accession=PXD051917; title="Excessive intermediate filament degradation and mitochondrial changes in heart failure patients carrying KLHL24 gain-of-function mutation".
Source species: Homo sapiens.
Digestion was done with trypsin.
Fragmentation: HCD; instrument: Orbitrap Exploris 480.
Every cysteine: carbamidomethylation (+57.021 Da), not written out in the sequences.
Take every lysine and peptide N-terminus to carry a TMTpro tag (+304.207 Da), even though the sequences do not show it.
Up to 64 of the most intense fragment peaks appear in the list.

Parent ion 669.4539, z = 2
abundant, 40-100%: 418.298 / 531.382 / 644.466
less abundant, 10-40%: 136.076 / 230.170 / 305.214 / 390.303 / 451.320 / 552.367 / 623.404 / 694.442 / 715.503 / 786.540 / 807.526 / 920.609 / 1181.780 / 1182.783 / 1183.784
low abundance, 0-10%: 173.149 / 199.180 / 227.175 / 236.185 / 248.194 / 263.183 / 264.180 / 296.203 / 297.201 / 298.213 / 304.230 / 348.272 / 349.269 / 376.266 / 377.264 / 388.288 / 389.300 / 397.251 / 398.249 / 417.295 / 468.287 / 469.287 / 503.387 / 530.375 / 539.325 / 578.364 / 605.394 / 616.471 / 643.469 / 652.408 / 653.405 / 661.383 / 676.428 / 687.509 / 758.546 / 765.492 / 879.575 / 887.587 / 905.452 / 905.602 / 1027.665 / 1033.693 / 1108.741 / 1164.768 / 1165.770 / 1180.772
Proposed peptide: LIIAATK
Confidence in the match: confident, 99%
Also possible: nothing close
Formula: C50[13C]14H114N10[15N]4O15; Intensity explained: 68%; Protein match: Titin (TTN, Q8WZ42); Position in protein: 2676-2682; Organism: Homo sapiens; Order not shown by the fragments: none
Assigned peaks:
* 199.180 = int(II-CO)
* 227.175 = int(II)
* 298.213 = int(IIA)
* 305.214 = intact tag
* 390.303 = a1
* 418.298 = b1
* 451.320 = y1
* 503.387 = a2
* 531.382 = b2
* 552.367 = y2
* 605.394 = y3-H2O
* 616.471 = a3
* 623.404 = y3
* 644.466 = b3
* 676.428 = y4-H2O
* 687.509 = a4
* 694.442 = y4
* 715.503 = b4
* 758.546 = a5
* 786.540 = b5
* 807.526 = y5
* 887.587 = b6
* 920.609 = y6